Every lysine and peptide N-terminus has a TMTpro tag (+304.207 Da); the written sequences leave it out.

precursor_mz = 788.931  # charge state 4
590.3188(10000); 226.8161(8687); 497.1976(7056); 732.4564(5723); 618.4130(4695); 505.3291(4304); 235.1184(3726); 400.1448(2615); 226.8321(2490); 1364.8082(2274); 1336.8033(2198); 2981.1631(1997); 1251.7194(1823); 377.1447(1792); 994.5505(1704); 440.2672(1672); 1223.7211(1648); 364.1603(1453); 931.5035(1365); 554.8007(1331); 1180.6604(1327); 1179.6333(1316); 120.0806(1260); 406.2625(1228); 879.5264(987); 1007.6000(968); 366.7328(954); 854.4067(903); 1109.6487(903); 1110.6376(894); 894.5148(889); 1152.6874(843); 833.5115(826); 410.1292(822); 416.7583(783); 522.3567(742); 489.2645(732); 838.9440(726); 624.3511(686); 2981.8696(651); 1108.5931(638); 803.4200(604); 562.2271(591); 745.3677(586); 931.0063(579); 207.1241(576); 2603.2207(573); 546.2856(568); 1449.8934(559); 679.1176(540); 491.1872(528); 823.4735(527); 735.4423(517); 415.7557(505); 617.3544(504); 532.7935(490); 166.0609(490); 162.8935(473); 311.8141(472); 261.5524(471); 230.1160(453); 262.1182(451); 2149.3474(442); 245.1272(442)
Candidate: TVINFDNAIIAAGSRPIQLPFIPHED (99%)
Modified residues: only the fixed ones; Formula: C138[13C]7H227N35[15N]2O41; Bond coverage: 14 of 25; Measured neutral mass: 3151.695 Da
Fragment matches: 400.1448 [y3] | 497.1976 [y4] | 854.4067 [y7] | 803.4200 [y14++] | 838.9440 [y15++] | 931.0063 [y17++] | 406.2625 [b1] | 505.3291 [b2] | 618.4130 [b3] | 732.4564 [b4] | 879.5264 [b5] | 994.5505 [b6] | 1108.5931 [b7] | 1179.6333 [b8] | 364.1603 [int(PHE)] | 377.1447 [int(NFD)] | 491.1872 [int(NFDN)] | 120.0806 [immonium F]

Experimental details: Proteolysis was carried out with trypsin. Which instrument? Orbitrap Fusion Lumos.